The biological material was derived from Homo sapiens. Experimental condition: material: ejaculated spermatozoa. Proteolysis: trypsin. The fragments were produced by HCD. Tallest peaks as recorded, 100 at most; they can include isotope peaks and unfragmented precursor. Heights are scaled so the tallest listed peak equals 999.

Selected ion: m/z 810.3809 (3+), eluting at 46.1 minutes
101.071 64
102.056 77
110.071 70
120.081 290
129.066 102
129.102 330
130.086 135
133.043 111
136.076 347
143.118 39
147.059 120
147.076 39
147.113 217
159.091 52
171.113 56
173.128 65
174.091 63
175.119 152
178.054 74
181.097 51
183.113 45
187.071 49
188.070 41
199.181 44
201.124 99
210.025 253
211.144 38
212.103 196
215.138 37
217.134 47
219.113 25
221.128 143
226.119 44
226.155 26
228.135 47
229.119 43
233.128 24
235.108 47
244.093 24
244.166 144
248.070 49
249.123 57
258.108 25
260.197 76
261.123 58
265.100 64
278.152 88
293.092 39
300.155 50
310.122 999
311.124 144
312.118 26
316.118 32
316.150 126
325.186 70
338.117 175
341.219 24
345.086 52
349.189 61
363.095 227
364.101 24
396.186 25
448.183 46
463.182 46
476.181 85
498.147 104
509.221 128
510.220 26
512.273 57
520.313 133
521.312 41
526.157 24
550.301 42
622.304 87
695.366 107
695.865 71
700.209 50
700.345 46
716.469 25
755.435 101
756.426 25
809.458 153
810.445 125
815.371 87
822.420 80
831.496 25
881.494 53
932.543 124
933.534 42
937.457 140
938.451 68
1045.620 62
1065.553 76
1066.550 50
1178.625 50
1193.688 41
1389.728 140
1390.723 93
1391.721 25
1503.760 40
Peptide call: (+43.01)-MYC(+57.02)SDLLNPNLKDTVIC(+57.02)AMK
Estimated probability: 0.99
Lower-ranked matches: nothing close
Modified residues: carbamylation on the N-terminus, carbamidomethylation on C3 and carbamidomethylation on C17 | Precursor error: -2.1 ppm | Explained intensity: 52% | Backbone bonds with an ion: 14 of 19 | Measured neutral mass: 2428.121 Da | Order not fixed by the main ion series: M1-Y2, S4-D5, P9-N10, T14-V15
Labelled peaks:
129.102  y1-H2O
130.086  y1-NH3
133.043  immonium C(cam)
136.076  immonium Y
147.059  a1
147.113  y1
261.123  y2-NH3
278.152  y2
310.122  a2
311.124  a2 isotope
316.150  int. SDL
325.186  int. LNP
338.117  b2
341.219  int. LLN
345.086  int. C(+57.02)SD-H2O
349.189  y3
363.095  int. C(+57.02)SD
364.101  int. C(+57.02)SD isotope
476.181  int. C(+57.02)SDL
498.147  b3
509.221  y4
510.220  y4 isotope
526.157  int. YC(+57.02)SD
622.304  y5
695.366  y12 2+
695.865  y12 2+ isotope
700.209  b5
822.420  y7
937.457  y8
1065.553  y9
1066.550  y9 isotope
1178.625  y10
1389.728  y12
1390.723  y12 isotope
1391.721  y12 2nd isotope
1503.760  y13